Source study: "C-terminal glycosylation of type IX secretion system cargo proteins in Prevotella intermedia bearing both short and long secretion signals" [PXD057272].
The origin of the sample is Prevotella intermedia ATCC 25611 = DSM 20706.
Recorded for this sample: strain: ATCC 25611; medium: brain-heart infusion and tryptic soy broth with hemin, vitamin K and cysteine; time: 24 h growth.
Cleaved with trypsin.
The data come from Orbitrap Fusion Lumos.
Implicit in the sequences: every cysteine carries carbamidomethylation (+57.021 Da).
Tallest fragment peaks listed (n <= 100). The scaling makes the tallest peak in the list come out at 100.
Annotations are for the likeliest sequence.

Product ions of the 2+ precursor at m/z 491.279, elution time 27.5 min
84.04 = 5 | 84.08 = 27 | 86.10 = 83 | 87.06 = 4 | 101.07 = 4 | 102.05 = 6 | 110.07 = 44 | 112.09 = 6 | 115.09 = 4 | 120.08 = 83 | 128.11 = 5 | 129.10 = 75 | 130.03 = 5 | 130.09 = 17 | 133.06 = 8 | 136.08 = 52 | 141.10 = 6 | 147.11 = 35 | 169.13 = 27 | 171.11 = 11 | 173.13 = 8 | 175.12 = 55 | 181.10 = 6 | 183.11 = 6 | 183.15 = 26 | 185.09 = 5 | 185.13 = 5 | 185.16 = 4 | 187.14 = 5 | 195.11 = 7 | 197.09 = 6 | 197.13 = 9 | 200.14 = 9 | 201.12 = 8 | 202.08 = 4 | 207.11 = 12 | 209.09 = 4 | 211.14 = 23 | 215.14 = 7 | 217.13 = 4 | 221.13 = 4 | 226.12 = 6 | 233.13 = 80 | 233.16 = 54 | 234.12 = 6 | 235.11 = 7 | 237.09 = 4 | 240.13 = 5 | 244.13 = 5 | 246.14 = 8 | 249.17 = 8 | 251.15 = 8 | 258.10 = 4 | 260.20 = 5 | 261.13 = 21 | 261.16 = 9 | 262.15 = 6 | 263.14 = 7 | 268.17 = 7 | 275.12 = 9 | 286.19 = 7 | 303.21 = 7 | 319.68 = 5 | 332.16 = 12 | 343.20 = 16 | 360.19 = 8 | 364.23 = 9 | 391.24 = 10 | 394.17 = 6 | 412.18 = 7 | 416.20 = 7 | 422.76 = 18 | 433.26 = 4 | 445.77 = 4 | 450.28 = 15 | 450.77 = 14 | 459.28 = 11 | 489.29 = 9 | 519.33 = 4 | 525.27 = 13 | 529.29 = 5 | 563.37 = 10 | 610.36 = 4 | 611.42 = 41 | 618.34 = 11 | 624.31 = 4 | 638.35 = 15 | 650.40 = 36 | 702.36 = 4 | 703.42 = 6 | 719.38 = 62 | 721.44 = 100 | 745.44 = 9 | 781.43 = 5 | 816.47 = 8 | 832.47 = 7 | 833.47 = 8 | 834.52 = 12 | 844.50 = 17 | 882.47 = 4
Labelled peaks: 84.08 (immonium K-NH3) | 86.10 (immonium L/I) | 112.09 (immonium R-NH3) | 120.08 (immonium F) | 175.12 (y1) | 197.13 (b2-CH4SO) | 233.13 (a2) | 261.13 (b2) | 268.17 (b3-CH4SO) | 286.19 (y2-NH3) | 303.21 (y2) | 332.16 (b3) | 433.26 (y3-NH3) | 450.28 (y3) | 459.28 (precursor-CH4SO++) | 563.37 (y4) | 650.40 (y5) | 703.42 (y6-H2O) | 721.44 (y6) | 834.52 (y7)
Putative IDs:
1. M(ox)IASIFKR	99%
PTMs: oxidation on M1
Elemental formula: C44H76N12O11S
Calculated mass: 980.5477 Da
Intensity explained: 38%
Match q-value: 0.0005
Observed mass: 980.543 Da
Probably mixed in: VTFDKPFK [z=2] - 147.11 (y1) | 201.12 (b2) | 391.24 (y3) | 519.33 (y4) | 781.43 (y6) | 882.47 (y7)